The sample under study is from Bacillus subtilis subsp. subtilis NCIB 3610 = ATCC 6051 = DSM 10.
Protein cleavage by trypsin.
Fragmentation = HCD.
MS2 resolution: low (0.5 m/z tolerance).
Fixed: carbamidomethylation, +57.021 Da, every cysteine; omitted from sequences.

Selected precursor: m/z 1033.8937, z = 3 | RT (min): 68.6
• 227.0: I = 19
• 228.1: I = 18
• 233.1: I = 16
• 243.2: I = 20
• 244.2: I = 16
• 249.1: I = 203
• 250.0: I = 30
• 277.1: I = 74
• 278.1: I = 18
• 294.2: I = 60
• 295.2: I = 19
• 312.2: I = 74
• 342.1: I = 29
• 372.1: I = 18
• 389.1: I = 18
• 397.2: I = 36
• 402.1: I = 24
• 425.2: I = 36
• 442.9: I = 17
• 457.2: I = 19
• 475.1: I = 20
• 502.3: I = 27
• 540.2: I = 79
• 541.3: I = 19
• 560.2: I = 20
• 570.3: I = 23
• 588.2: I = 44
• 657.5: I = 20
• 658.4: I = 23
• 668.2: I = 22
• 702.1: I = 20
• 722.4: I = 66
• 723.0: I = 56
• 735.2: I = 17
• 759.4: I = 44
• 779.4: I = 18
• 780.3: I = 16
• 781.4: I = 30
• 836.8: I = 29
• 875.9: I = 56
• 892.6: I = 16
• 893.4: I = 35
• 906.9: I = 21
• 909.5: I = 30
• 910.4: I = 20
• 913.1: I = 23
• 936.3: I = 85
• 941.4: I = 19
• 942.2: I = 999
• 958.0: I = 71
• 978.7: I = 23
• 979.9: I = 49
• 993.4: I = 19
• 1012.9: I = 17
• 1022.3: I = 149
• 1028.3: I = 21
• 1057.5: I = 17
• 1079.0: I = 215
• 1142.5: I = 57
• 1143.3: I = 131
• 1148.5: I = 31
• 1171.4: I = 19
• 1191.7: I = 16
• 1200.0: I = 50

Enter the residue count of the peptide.
Number of residues: 26.

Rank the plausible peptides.
YLPTLLDKIEEIIDENGLRDQEITIR
Certainty: very strong
Not ruled out: none

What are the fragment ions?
{"a2": 249.1, "b2": 277.1, "y4": 502.3, "b5-18": 570.3, "b5": 588.2, "y12^2": 722.4, "y6": 759.4, "y22^3": 875.9, "y24-17^3 or y24-18^3": 936.3, "y24^3 or b16-17^2": 942.2, "y17^2": 1022.3, "y18^2": 1079.0, "y19^2": 1142.5, "y20^2": 1200.0}

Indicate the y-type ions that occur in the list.
y4, y6, y12, y17, y18, y19, y20 and y22.